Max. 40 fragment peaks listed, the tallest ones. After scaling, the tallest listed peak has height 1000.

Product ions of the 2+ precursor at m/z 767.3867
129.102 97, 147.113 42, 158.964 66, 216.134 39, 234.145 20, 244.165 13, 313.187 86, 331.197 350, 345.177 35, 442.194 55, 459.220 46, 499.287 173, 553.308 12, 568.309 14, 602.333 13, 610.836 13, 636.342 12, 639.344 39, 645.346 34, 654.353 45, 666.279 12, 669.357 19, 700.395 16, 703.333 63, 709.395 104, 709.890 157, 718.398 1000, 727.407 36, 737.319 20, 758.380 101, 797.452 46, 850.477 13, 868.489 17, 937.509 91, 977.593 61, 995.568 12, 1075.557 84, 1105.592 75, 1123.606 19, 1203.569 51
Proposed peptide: KSENPIKAS(+79.97)PAPSK (0.99)
Formula: C63H109N18O24P
Calculated monoisotopic mass: 1532.7600 Da
Matched intensity: 84%
Cleavages seen: 11 of 13
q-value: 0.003
Peak labels: y1-H2O = 129.102, y1 = 147.113, b2 = 216.134, y2 = 234.145, y3-H2O = 313.187, y3 = 331.197, b3 = 345.177, b4-NH3 = 442.194, b4 = 459.220, y5 = 499.287, b11-H3PO4 2+ = 553.308, y6-H3PO4 = 568.309, y12-H3PO4 2+ = 610.836, y7-H3PO4 = 639.344, b13-H3PO4 2+ = 645.346, y13-H3PO4 2+ = 654.353, y6 = 666.279, b6 = 669.357, y13 2+ = 703.333, precursor-H3PO4 2+ = 718.398, y7 = 737.319, precursor-H2O 2+ = 758.380, b7 = 797.452, b8-H2O = 850.477, b8 = 868.489, b9-H3PO4 = 937.509, y10 = 1075.557, b11-H3PO4 = 1105.592, b11 = 1203.569

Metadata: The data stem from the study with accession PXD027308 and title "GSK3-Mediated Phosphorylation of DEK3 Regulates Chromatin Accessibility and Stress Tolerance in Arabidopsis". The sample was taken from Arabidopsis thaliana. Digest: trypsin. The instrument was Q Exactive, and the fragmentation method was HCD.